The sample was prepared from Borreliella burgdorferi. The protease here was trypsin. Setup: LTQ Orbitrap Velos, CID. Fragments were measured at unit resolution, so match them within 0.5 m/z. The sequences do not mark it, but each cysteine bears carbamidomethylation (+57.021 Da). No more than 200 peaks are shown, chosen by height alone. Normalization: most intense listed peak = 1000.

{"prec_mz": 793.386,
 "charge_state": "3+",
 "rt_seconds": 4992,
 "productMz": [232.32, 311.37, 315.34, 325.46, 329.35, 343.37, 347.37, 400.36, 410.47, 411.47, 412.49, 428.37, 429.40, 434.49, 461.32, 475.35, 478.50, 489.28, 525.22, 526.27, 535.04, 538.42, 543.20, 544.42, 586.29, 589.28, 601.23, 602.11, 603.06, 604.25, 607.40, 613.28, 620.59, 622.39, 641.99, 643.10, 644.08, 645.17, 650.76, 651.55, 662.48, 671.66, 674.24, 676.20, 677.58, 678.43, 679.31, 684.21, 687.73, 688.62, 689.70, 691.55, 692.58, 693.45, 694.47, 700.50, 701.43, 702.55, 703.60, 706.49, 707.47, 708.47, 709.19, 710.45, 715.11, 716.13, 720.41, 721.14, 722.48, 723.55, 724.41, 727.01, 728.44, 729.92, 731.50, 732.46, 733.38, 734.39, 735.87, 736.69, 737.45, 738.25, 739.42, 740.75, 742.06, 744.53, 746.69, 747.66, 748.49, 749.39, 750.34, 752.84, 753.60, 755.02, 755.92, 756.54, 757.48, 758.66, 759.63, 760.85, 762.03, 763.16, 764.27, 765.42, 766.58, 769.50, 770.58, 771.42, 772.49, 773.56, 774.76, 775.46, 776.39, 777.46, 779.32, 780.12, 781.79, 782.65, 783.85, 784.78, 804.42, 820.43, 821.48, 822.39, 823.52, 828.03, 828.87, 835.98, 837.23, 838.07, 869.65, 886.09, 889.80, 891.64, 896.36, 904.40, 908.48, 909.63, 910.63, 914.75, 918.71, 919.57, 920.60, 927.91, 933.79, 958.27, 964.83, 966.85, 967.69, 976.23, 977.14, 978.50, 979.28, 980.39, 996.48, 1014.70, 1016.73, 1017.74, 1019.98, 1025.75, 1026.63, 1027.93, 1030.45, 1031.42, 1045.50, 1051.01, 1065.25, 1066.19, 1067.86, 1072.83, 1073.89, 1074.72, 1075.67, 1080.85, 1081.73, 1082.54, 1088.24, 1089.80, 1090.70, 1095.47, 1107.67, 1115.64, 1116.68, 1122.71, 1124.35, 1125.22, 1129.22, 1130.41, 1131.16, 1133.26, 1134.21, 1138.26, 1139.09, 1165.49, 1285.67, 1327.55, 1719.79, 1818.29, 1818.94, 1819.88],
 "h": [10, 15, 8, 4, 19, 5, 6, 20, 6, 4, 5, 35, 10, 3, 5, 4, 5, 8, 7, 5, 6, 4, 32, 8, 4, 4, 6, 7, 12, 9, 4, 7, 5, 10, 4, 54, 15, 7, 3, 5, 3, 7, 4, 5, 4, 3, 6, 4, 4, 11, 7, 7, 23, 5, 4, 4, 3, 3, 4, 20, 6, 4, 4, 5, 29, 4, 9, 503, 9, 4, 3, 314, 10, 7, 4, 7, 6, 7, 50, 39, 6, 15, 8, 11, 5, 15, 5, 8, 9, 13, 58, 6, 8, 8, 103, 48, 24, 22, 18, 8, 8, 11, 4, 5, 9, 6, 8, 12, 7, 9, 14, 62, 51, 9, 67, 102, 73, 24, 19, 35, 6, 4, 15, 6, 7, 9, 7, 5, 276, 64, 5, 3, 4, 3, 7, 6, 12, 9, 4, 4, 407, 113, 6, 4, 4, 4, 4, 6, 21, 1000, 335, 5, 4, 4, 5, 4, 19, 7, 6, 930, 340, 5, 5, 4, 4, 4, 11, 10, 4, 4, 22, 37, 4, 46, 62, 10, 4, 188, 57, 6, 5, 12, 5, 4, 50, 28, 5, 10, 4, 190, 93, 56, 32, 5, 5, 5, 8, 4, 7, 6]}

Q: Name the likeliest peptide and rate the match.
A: {"ISQVDYDSSVSELSVFFKDGR": "very high, 99%"}

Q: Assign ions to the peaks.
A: b4 = 428.37, b4 13C = 429.40, b5 = 543.20, y11 2+ = 643.10, y12 2+ = 692.58, y19 3+ or y13-H2O 2+ = 727.01, y13 2+ = 735.87, b14 2+ or y20 3+ = 755.92, y14 2+ = 779.32, y15 2+ = 837.23, y16 2+ = 918.71, y17 2+ = 976.23, y18 2+ = 1025.75, b19 2+ = 1073.89, y19 2+ = 1089.80, y20 2+ = 1133.26

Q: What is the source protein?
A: KTSC domain-containing protein (BbuZS7_0551, A0A0H3C1V9), residues 13 to 33.